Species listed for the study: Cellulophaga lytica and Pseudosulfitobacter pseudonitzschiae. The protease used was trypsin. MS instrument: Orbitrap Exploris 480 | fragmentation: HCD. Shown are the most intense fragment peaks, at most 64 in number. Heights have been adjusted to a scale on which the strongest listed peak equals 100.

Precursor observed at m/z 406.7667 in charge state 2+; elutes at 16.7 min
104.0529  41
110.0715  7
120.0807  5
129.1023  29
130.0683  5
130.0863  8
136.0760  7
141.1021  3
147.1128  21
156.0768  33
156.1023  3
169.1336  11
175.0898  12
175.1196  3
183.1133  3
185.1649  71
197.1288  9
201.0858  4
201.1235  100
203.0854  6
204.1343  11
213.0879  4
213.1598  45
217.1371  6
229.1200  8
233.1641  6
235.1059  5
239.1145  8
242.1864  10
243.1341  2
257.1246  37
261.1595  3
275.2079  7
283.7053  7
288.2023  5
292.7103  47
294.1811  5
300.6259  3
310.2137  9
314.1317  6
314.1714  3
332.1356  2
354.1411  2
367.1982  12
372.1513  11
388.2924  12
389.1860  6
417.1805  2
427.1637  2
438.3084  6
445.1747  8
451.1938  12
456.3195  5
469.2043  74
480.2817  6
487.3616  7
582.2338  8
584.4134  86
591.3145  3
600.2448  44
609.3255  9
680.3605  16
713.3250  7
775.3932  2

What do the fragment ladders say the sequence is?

Precursor (2+) at m/z 406.7667: neutral mass 811.519 Da.

From the C-terminus, the y series, with water plus one proton (19.018) as its origin:
y1 147.1128: +128.0950 = K
y2 275.2079: +128.0951 = K
y3 388.2924: +113.0845 = L/I
y4 487.3616: +99.0692 = V
y5 584.4134: +97.0518 = P
Spacing between the final y ion and MH+: 228.11 = a gap consistent with D + L/I, or E + V, or M + P

The steps fix <228.11>PVLKK, where a mass stands for residues that they leave open. Leu and Ile weigh the same, so both are written L.

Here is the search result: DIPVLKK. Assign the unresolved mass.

228.11: DI, 228.111 by calculation
The whole peptide comes to 811.517 Da, against 811.519 measured.

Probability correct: 95%
Marked peaks: 129.10 (y1-H2O); 130.09 (y1-NH3); 147.11 (y1); 201.12 (a2); 229.12 (b2); 275.21 (y2); 292.71 (y5^2+); 310.21 (internal-IPV); 388.29 (y3); 438.31 (internal-PVLK); 487.36 (y4); 584.41 (y5)
Likely co-fragmented peptide: VLMPDTH/2 at m/z 406.70, with 156.08 (y1); 213.16 (b2); 257.12 (y2); 372.15 (y3); 469.20 (y4); 600.24 (y5); 713.33 (y6)